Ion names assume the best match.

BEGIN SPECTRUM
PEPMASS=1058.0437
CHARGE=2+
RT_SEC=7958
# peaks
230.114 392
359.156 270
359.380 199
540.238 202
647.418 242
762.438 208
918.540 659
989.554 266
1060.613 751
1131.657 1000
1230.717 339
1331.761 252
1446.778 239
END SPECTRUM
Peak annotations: 1131.657 y11, 1060.613 y10, 918.540 y8, 230.114 b2, 1230.717 y12, 359.156 b3, 1331.761 y13, 647.418 y5, 1446.778 y14, 762.438 y6
Sequences that fit:
1. TQEFYDTVAAAGVDLFVIR	very strong, 99%
PTMs: none; Explained intensity: 87%; Backbone bonds with an ion: 10 of 18; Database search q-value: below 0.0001; Measured neutral mass: 2114.073 Da; Order not fixed by the main ion series: T1-Q2, F4-Y5, G12-V13, L15-R19

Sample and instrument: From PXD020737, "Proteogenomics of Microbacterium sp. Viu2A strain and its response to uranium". The sample was taken from Microbacterium sp. Digestion enzyme: trypsin. Data were collected on Q Exactive HF.